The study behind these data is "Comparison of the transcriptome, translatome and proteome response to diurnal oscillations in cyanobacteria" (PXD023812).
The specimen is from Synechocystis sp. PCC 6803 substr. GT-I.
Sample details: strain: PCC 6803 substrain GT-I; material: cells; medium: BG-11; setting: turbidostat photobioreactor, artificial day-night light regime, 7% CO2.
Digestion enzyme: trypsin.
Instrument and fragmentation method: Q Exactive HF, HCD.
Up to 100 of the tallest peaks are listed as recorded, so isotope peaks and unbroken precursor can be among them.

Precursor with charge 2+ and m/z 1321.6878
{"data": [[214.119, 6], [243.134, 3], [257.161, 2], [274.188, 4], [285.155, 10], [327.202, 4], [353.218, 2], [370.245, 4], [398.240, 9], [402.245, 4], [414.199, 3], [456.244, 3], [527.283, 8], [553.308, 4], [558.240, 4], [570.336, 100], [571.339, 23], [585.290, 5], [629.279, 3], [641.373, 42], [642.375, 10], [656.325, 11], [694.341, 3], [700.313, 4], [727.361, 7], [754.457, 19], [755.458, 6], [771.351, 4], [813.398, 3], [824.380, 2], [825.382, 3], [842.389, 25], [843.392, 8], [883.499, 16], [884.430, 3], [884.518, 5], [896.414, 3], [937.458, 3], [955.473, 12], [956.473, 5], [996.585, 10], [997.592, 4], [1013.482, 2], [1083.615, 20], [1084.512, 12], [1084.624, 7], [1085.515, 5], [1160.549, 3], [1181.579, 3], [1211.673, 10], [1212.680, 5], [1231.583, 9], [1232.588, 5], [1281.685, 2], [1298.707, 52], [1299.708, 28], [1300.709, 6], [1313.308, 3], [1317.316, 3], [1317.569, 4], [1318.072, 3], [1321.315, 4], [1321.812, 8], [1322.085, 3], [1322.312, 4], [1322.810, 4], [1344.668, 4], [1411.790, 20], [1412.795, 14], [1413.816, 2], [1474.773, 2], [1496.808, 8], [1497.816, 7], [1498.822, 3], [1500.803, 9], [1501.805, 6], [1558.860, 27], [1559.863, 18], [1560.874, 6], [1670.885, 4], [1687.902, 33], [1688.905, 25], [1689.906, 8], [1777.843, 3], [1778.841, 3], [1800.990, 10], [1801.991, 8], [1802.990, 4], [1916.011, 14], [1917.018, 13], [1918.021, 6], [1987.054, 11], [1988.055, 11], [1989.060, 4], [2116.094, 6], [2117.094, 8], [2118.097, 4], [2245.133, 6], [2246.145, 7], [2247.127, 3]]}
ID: AAAALEEADIEFISQSLELAPAQVR - confident
Mods: none | Formula: C116H188N30O40 | Precursor error: +0.4 ppm | Explained intensity: 86% | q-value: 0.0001 | Taxon: Synechocystis sp. | Order not shown by the fragments: P21-A22, V24-R25
Fragment ions:
214.119: b3
243.134: internal-LE
257.161: y2-NH3
274.188: y2
285.155: b4
327.202: internal-AAAL
353.218: internal-LAPA
370.245: a5
398.240: b5
402.245: y3
527.283: b6
553.308: y5-NH3
570.336: y5
571.339: y5 iso1
641.373: y6
642.375: y6 iso1
656.325: b7
727.361: b8
754.457: y7
755.458: y7 iso1
824.380: b9-H2O
842.389: b9
843.392: b9 iso1
883.499: y8
937.458: b10-H2O
955.473: b10
956.473: b10 iso1
996.585: y9
997.592: y9 iso1
1083.615: y10
1084.512: b11
1084.624: y10 iso1
1085.515: b11 iso1
1211.673: y11
1212.680: y11 iso1
1231.583: b12
1232.588: b12 iso1
1281.685: y12-NH3
1298.707: y12
1299.708: y12 iso1
1300.709: y12 iso2
1344.668: b13
1411.790: y13
1412.795: y13 iso1
1558.860: y14
1559.863: y14 iso1
1560.874: y14 iso2
1670.885: y15-NH3
1687.902: y15
1688.905: y15 iso1
1689.906: y15 iso2
1800.990: y16
1801.991: y16 iso1
1802.990: y16 iso2
1916.011: y17
1917.018: y17 iso1
1918.021: y17 iso2
1987.054: y18
1988.055: y18 iso1
1989.060: y18 iso2
2116.094: y19
2117.094: y19 iso1
2118.097: y19 iso2
2245.133: y20
2246.145: y20 iso1